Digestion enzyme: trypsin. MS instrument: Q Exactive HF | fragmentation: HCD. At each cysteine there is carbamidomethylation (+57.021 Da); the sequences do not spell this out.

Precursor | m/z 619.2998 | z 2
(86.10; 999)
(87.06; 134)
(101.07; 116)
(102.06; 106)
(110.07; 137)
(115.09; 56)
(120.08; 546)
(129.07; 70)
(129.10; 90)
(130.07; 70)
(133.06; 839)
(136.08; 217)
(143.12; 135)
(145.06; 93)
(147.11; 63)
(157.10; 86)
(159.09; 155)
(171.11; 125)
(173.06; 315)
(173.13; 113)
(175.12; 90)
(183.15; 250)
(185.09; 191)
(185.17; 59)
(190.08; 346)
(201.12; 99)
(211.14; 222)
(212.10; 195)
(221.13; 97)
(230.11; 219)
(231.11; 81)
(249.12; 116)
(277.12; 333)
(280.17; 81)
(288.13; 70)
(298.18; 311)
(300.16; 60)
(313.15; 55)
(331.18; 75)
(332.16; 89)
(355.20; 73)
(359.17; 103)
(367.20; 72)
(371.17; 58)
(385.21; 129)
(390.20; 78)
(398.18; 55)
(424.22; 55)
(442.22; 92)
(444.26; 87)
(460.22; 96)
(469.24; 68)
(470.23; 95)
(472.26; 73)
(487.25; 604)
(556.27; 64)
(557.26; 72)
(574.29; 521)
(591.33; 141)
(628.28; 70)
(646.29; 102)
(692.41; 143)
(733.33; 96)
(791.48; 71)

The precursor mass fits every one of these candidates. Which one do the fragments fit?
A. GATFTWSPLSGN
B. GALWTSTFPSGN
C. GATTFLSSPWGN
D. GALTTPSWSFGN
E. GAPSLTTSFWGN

A - GATFTWSPLSGN.

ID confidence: 99%
Peak assignments: 133.06 (y1), 190.08 (y2), 277.12 (y3), 390.20 (y4), 487.25 (y5), 574.29 (y6), 129.07 (b2), 230.11 (b3), 173.06 (y2-NH3), 469.24 (y5-H2O), 470.23 (y5-NH3), 556.27 (y6-H2O), 557.26 (y6-NH3), 212.10 (b3-H2O), 359.17 (b4-H2O), 460.22 (b5-H2O), 733.33 (b7-H2O), 101.07 (a2), 145.06 (internal-SG), 157.10 (internal-SP-CO), 173.13 (internal-LS-CO), 183.15 (internal-PL-CO), 185.09 (internal-SP), 201.12 (internal-LS), 211.14 (internal-PL), 221.13 (internal-TF-CO), 231.11 (internal-TF-H2O), 249.12 (internal-TF), 280.17 (internal-SPL-H2O), 288.13 (internal-TW), 298.18 (internal-SPL), 355.20 (internal-PLSG), 371.17 (internal-WSP), 385.21 (internal-SPLS), 86.10 (imm L/I), 87.06 (imm N), 120.08 (imm F), 159.09 (imm W)